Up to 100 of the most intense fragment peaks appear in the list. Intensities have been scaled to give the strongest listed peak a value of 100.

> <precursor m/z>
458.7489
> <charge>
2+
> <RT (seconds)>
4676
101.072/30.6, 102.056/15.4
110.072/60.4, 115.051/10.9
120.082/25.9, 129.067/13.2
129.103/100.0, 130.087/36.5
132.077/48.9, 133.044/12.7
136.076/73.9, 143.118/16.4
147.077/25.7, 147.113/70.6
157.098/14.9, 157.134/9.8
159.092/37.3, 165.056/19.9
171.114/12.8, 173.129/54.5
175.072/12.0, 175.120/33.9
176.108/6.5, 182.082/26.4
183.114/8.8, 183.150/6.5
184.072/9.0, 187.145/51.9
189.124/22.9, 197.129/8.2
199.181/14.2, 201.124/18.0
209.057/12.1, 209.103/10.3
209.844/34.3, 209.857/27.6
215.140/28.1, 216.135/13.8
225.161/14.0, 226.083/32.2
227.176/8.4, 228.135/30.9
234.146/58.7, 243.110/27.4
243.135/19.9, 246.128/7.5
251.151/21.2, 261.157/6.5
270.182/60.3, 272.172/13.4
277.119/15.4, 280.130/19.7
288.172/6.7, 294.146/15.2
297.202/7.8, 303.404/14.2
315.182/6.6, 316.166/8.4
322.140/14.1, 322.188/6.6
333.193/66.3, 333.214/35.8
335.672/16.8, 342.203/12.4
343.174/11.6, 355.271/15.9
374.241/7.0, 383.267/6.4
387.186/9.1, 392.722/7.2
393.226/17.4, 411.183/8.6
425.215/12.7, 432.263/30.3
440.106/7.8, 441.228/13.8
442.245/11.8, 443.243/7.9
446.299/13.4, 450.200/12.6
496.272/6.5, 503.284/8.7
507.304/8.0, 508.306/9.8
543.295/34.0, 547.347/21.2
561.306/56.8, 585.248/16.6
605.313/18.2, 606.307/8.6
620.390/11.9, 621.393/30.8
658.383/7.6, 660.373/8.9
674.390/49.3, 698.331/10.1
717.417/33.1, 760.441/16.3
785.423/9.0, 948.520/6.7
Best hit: NQIEVWK
Match confidence: 99%
Other candidates: none close
PTMs: none
Molecular formula: C42H65N11O12
Backbone bonds with an ion: 5 of 6
From protein: Alpha-galactosidase (CT24026, Q7K127)
Location: 328-334
Protein's organism: Drosophila melanogaster
Order taken from the database: N1-Q2
Ions assigned: y(1) (147.113), y(2) (333.193), y(3) (432.263), y(4) (561.306), y(5) (674.390), b(2) (243.110), y(1)-H2O (129.103), y(1)-NH3 (130.087), y(2)-H2O (315.182), y(2)-NH3 (316.166), y(4)-H2O (543.295), y(6)-NH3 (785.423), y(6)-H2O²⁺ (392.722), b(2)-NH3 (226.083), int. IEV (342.203), imm(Q) (101.072), imm(E) (102.056), imm(W) (159.092)

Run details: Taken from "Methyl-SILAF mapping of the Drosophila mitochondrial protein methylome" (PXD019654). The sample was sourced from Drosophila melanogaster. Peptides were generated by digestion with trypsin. Fragmentation by HCD.